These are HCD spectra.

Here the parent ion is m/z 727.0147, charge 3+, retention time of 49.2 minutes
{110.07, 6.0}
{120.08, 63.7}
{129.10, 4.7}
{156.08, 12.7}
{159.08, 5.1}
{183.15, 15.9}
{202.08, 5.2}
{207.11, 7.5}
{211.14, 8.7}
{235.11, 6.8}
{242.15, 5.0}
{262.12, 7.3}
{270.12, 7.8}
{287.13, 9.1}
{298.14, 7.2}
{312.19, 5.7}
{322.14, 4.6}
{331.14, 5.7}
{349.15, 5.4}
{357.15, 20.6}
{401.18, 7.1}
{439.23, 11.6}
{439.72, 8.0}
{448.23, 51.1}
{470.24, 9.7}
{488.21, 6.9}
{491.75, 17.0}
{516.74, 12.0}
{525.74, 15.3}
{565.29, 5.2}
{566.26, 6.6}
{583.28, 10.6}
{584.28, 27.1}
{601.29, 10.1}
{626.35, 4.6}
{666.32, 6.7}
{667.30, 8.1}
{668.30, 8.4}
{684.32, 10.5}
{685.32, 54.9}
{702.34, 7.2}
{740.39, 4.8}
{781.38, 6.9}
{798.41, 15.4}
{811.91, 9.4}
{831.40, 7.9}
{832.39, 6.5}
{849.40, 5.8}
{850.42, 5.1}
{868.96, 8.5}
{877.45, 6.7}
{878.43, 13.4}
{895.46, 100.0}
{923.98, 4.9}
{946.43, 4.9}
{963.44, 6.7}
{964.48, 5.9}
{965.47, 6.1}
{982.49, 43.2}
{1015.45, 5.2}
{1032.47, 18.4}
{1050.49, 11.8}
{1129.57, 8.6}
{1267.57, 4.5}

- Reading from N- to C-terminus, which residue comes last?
  H = histidine.

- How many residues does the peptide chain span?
  20 amino acid residues.

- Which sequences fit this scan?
  TGQNSLTFNSFSPLTNLSNH
Conf.: 0.99
Other possibilities: -

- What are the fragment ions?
  895.46 y8
120.08 imm(F)
685.32 y6
448.23 y8^2
982.49 y9
584.28 y5
357.15 y3
1032.47 b10-18
491.75 y9^2
183.15 internal PL-28
798.41 y7
878.43 y8-17
156.08 y1
1050.49 b10
439.23 y8-18^2
583.28 b6-18
684.32 b7-18
601.29 b6
470.24 y4
287.13 b3
211.14 internal PL
1129.57 y10
668.30 y6-17
667.30 y6-18
439.72 y8-17^2
831.40 b8-18
270.12 y2
207.11 internal SF-28
262.12 internal FN
702.34 b7
401.18 b4
781.38 y7-17
488.21 b5
235.11 internal SF
877.45 y8-18
963.44 b9
832.39 b8-17
965.47 y9-17
110.07 imm(H)
964.48 y9-18
849.40 b8
312.19 internal PLT
331.14 internal FNS-18
349.15 internal FNS
565.29 y10^2
202.08 internal NS
159.08 b2
946.43 b9-17
322.14 internal SFS
626.35 internal PLTNLS
1267.57 b12-17

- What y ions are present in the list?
  y1, y2, y3, y4, y5, y6, y7, y8, y9 and y10.

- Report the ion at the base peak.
  Ion: y8. m/z: 895.46. Corresponds to the last 8 residues (PLTNLSNH), charge 1+.

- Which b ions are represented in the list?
  b2, b3, b4, b5, b6, b7, b8, b9 and b10.

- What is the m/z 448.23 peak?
  The identity of the m/z 448.23 peak is y8^2: the last 8 residues (PLTNLSNH), charge 2+.